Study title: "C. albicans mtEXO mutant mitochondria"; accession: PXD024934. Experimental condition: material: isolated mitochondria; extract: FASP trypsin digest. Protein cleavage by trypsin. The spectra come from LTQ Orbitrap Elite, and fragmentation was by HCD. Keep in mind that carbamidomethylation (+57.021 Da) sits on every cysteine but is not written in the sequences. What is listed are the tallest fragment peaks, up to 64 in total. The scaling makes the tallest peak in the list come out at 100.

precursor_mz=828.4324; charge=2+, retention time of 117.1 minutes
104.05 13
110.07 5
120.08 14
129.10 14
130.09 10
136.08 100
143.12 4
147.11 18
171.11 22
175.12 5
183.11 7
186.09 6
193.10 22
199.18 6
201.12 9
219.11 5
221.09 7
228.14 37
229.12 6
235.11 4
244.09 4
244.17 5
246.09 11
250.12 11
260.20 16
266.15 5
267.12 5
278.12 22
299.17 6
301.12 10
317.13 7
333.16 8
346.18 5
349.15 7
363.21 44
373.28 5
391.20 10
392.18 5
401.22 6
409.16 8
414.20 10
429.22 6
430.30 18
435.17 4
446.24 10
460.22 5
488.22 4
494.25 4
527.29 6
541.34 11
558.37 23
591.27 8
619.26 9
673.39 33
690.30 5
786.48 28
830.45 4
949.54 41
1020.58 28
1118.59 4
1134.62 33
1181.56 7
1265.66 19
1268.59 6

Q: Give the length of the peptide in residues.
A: 15 amino acid residues.

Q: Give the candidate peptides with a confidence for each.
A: LGGYMNAYIDQGLLK, probability 99%

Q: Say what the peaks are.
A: 104.05 immonium M | 129.10 y1-18 | 130.09 y1-17 | 136.08 immonium Y | 143.12 a2 | 147.11 y1 | 171.11 b2 | 186.09 internal NA | 193.10 internal GY-28 | 201.12 internal ID-28 | 221.09 internal GY | 228.14 b3 | 229.12 internal ID | 235.11 internal AY | 244.09 internal DQ | 246.09 internal MN | 260.20 y2 | 278.12 internal GGY | 299.17 internal QGL | 301.12 internal DQG | 317.13 internal MNA | 349.15 internal NAY | 363.21 a4 | 373.28 y3 | 391.20 b4 | 392.18 internal YID | 409.16 internal YMN | 414.20 internal IDQG | 430.30 y4 | 541.34 y5-17 | 558.37 y5 | 619.26 b6-17 | 673.39 y6 | 786.48 y7 | 949.54 y8 | 1020.58 y9 | 1134.62 y10 | 1265.66 y11

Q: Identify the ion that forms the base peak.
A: Peak at m/z 136.08, assigned immonium Y: the immonium ion of tyrosine.

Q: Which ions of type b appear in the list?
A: b2, b3 and b4.